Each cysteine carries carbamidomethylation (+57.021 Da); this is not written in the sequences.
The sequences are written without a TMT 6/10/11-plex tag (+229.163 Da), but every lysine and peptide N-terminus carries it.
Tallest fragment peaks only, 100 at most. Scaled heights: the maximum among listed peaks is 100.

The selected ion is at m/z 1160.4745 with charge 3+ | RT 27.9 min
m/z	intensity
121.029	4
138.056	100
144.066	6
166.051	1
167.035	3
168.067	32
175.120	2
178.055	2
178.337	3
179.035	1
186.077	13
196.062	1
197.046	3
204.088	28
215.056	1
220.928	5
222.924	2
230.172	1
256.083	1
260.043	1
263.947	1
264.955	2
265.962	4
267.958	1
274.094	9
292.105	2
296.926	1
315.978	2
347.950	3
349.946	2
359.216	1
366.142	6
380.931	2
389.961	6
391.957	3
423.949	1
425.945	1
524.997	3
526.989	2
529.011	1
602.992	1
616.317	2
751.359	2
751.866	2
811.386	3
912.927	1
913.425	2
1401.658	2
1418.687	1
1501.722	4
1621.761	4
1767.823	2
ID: EEQYN[Glycan:HexNAc4Hex5Fuc1NeuAc1]STYR with an M+1 precursor - probable
Chemical formula: C137[13C]4H221N20[15N]O79; Monoisotopic mass: 3477.4026 Da; Cleavages seen: 3 of 8
Peak assignments:
- y1, 175.12
- b1, 359.22
- b3, 616.32
- y7-18, 913.43
- HexNAc fragment oxonium, 138.06
- HexNAc fragment oxonium, 144.07
- HexNAc-2H2O oxonium, 168.07
- HexNAc-H2O oxonium, 186.08
- HexNAc oxonium, 204.09
- NeuAc-H2O oxonium, 274.09
- NeuAc oxonium, 292.11
- HexHexNAc oxonium, 366.14
- Y1^2, 811.39
- Y2^2, 912.93
- Y0, 1418.69
- Y1, 1621.76
- Y1+Fuc, 1767.82
- intact tag, 230.17

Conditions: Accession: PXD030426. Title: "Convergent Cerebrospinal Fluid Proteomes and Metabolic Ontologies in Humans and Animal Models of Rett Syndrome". Species in the dataset: Homo sapiens and Rattus norvegicus. Tissue lysed in 8 M urea Tris buffer with protease and phosphatase inhibitors, trypsin digested overnight, TMT labelled and pooled; analysed on Orbitrap Fusion Lumos. enzyme=trypsin. Note that the data were acquired on Orbitrap Fusion Lumos with HCD fragmentation.